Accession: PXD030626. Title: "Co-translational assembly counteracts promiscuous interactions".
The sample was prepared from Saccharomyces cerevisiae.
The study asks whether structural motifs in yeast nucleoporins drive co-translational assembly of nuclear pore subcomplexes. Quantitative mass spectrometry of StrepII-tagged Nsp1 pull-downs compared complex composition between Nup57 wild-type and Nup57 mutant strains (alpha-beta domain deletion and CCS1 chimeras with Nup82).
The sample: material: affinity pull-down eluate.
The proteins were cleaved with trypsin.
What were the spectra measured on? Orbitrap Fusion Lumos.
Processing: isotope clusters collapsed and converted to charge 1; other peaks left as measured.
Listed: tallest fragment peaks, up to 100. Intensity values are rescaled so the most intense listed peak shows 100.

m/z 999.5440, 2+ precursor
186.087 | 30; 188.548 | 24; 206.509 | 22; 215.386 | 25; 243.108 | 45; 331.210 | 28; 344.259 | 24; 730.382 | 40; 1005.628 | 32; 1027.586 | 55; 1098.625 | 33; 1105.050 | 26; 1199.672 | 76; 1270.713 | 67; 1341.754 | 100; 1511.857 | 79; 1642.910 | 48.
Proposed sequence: NAGLMGLAATAIALGINDVGR
Chance of being right: 99%
PTMs: none; Explained intensity: 80%; Bonds covered: 11 of 20
Fragment ions: 186.09: b2; 243.11: b3; 331.21: y3; 730.38: y7; 1027.59: y10; 1098.63: y11; 1199.67: y12; 1270.71: y13; 1341.75: y14; 1511.86: y16; 1642.91: y17